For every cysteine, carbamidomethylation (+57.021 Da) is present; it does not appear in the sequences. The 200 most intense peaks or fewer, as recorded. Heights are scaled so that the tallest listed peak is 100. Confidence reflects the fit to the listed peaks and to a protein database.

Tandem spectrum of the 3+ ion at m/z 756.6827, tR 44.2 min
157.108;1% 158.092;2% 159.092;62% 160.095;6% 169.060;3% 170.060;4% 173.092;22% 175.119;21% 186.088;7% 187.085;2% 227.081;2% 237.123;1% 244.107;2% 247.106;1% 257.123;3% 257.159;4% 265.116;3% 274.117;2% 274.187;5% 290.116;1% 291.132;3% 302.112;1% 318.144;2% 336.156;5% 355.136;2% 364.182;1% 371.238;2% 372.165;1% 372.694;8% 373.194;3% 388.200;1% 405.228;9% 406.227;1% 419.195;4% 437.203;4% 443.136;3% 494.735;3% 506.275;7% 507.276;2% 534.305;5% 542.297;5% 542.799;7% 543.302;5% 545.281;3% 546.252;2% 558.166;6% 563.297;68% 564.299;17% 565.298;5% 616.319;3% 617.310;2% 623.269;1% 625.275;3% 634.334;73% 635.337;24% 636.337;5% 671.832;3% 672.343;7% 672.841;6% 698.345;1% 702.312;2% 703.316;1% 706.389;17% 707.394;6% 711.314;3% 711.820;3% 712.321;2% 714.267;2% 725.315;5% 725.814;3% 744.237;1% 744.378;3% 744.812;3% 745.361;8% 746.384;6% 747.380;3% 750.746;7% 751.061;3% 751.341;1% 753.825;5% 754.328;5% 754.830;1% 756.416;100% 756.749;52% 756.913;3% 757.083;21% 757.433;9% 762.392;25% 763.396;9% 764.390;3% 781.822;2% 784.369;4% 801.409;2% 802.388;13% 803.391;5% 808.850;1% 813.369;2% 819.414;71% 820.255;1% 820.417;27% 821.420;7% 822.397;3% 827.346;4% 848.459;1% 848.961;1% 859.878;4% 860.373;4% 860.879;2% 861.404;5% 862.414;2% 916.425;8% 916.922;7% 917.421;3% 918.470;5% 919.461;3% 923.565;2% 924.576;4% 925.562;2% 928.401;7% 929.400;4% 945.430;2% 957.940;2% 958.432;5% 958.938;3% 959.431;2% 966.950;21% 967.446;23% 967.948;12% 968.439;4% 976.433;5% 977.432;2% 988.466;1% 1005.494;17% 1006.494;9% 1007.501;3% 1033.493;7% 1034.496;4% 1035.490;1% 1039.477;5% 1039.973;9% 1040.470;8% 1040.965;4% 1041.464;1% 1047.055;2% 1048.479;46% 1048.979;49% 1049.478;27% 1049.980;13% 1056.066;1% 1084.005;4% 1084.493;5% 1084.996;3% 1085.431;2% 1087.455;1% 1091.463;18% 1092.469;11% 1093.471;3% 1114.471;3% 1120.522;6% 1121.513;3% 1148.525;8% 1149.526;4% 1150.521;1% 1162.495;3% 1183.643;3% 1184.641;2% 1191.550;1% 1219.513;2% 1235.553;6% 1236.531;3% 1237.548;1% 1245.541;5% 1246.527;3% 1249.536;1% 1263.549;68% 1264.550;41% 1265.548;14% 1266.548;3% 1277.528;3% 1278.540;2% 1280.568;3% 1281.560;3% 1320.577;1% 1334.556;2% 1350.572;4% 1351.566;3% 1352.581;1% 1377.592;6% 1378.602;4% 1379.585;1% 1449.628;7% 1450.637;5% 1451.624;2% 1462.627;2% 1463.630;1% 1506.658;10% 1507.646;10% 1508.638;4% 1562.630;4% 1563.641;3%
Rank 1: TAYTLRPDDDDWGQAGTMVR, probability 0.99
Modifications: none
Molecular formula: C96H146N28O34S
Calculated monoisotopic mass: 2267.0277 Da
Mass error: -0.6 ppm
Backbone bonds with an ion: 18 of 19
Species: Frankia alni
Measured neutral mass: 2267.026 Da
Peak identities: y1 175.119, y2 274.187, y3 405.228, y4 506.275, y5 563.297, y6 634.334, y7 762.392, y8 819.414, y9 1005.494, y10 1120.522, y11 1235.553, y12 1350.572, y15^2 859.878, y16^2 916.425, y17^2 966.950, y18^2 1048.479, y19^2 1084.005, b2 173.092, b3 336.156, b4 437.203, b6 706.389, b8 918.470, b9 1033.493, b10 1148.525, b11 1263.549, b12 1449.628, b12^2 725.315, b13 1506.658, b13^2 753.825, y1-H2O 157.108, y1-NH3 158.092, y2-NH3 257.159, y3-NH3 388.200, y5-H2O 545.281, y6-H2O 616.319, y6-NH3 617.310, y7-H2O 744.378, y7-NH3 745.361, y7-H2O^2 372.694, y8-H2O 801.409, y8-NH3 802.388, y9-NH3 988.466, y9-NH3^2 494.735, y17-H2O^2 957.940, y17-NH3^2 958.432, y18-H2O^2 1039.477, y18-NH3^2 1039.973, b3-H2O 318.144, b4-H2O 419.195, b11-H2O 1245.541, b11-NH3 1246.527, b11-H2O^2 623.269, b14-H2O^2 808.850, internal-GQ 186.088, internal-YT-CO 237.123, internal-WG 244.107, internal-YT-H2O 247.106, internal-GQA 257.123, internal-YT 265.116, internal-DW-CO 274.117, internal-GTM 290.116, internal-DW 302.112, internal-TLR 371.238, internal-WGQ 372.165, internal-YTLR 534.305, internal-PDDDD 558.166, imm(W) 159.092, imm(W) iso1 160.095, y7-H2O^2 iso1 373.194, y4 iso1 507.276, y5 iso1 564.299, y5 iso2 565.298, y6 iso1 635.337, y6 iso2 636.337, b6 iso1 707.394, b12^2 iso1 725.814, b13^2 iso1 754.328, b13^2 iso2 754.830, y7 iso1 763.396, y8-NH3 iso1 803.391, y8 iso1 820.417, y8 iso2 821.420, y15^2 iso1 860.373, y15^2 iso2 860.879, y16^2 iso1 916.922, y16^2 iso2 917.421, y17-NH3^2 iso1 958.938, y17^2 iso1 967.446, y17^2 iso2 967.948, y9 iso1 1006.494, y9 iso2 1007.501, b9 iso1 1034.496, b9 iso2 1035.490, y18-NH3^2 iso1 1040.470, y18-NH3^2 iso2 1040.965, y18-NH3^2 iso3 1041.464, y18^2 iso1 1048.979, y18^2 iso2 1049.478, y18^2 iso3 1049.980, b10 iso1 1149.526, b10 iso2 1150.521, b11 iso1 1264.550, b11 iso2 1265.548, b11 iso3 1266.548, y12 iso1 1351.566, y12 iso2 1352.581, b12 iso1 1450.637

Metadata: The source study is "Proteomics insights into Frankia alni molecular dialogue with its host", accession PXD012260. The sample originates from Frankia alni ACN14a. The enzyme used for digestion was trypsin. Note that the instrument was Q Exactive.